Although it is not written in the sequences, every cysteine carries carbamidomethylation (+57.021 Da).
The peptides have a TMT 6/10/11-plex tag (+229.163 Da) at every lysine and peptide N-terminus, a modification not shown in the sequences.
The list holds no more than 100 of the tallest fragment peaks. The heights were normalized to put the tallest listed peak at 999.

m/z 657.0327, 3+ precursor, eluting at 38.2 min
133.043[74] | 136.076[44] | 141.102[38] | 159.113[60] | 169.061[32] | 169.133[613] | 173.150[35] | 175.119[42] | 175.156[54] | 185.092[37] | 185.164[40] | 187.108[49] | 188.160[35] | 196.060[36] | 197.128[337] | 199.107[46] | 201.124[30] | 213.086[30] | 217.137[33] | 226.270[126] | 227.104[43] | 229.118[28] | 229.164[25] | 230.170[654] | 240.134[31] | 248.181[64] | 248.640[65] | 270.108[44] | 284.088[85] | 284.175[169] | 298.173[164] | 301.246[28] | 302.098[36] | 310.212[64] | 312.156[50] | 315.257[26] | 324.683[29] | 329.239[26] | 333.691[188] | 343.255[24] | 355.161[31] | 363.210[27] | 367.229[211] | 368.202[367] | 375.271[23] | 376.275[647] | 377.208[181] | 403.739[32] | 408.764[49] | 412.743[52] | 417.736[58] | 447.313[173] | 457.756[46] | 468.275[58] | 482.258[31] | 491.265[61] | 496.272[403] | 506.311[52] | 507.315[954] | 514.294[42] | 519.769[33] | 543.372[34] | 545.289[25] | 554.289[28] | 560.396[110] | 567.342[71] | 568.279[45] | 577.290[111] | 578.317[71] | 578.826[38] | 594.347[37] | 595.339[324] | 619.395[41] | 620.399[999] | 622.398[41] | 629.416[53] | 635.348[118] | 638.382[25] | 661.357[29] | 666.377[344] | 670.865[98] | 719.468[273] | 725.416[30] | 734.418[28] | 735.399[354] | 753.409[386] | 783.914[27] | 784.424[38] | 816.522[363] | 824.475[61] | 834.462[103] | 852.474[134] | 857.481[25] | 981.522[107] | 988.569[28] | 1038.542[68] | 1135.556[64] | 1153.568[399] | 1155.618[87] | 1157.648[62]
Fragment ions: 376.28: y1 | 507.32: y2 | 620.40: y3 | 719.47: y4 | 816.52: y5 | 408.76: y5++ | 988.57: y7 | 367.23: b1 | 496.27: b2 | 248.64: b2++ | 595.34: b3 | 298.17: b3++ | 666.38: b4 | 333.69: b4++ | 753.41: b5 | 377.21: b5++ | 852.47: b6 | 981.52: b7 | 491.27: b7++ | 1038.54: b8 | 519.77: b8++ | 1153.57: b9 | 577.29: b9++ | 324.68: b4-H2O++ | 735.40: b5-H2O | 368.20: b5-H2O++ | 834.46: b6-H2O | 417.74: b6-H2O++ | 482.26: b7-H2O++ | 1135.56: b9-H2O | 568.28: b9-H2O++ | 468.28: a2 | 567.34: a3 | 638.38: a4 | 725.42: a5 | 159.11: int SV-CO | 169.13: int PV-CO | 185.09: int DP-CO | 187.11: int SV | 197.13: int PV | 201.12: int EV-CO | 213.09: int DP | 229.12: int EV | 270.11: int GDP | 284.09: int EGD-H2O | 302.10: int EGD | 310.21: int PVI | 312.16: int DPV | 230.17: whole tag
Likeliest peptide: HEVASVEGDPVIMK, probability 0.99
Formula: C81[13C]8H147N19[15N]2O26S
Share of listed intensity explained: 79%
Bond coverage: 13 of 13
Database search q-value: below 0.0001
Protein: Nondiscriminating glutamyl-tRNA synthetase EARS2, mitochondrial (EARS2, Q5JPH6)
Location: 208-221
Organism: Homo sapiens
Measured neutral mass: 1968.076 Da

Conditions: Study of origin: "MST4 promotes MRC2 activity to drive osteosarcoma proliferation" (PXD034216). The biological source of the sample is Homo sapiens. The sample: strain: SaOS-2; material: osteosarcoma cells; tmt mix: MST4 overexpression and empty vector control, three replicates each. The digestion used trypsin. Mass spectrometer Orbitrap Fusion, fragmentation HCD.